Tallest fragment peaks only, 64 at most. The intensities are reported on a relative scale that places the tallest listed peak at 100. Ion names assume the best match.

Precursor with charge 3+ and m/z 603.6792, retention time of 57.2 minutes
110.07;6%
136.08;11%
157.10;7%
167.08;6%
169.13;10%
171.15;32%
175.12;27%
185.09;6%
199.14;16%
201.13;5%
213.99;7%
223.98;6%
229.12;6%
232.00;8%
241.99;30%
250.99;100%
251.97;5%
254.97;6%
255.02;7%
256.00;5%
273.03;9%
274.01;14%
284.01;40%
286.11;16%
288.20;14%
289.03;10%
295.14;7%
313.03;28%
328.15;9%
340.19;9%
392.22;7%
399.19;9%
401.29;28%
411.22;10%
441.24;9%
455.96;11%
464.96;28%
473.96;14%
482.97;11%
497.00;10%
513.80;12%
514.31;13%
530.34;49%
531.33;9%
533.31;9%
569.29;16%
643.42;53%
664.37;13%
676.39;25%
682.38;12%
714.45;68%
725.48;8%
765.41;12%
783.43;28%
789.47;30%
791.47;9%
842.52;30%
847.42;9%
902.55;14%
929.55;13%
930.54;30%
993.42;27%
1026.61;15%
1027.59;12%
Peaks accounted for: y6 714.45 | y5 643.42 | y4 530.34 | y7 842.52 | b8 783.43 | y3 401.29 | y1 175.12 | y13-NH3++ 676.39 | b6 569.29 | y9 1026.61 | y2 288.20 | y9++ isotope 514.31 | b7-H2O 664.37 | y8 929.55 | y9++ 513.80 | b8-H2O 765.41 | b7 682.38 | int PEIA 411.22 | int PEI 340.19 | b4 441.24 | b3 328.15
Candidate sequences:
* TPEIAGLTPSQALEIIR, probability 99%
PTMs: none | Elemental formula: C80H137N21O26 | Share of listed intensity explained: 42% | From protein: Guanidino acid hydrolase, mitochondrial (AGMAT, Q9BSE5) | Location: 290-306 | Observed mass: 1808.016 Da

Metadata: Origin (species): Homo sapiens. MS2 fragmentation method: HCD.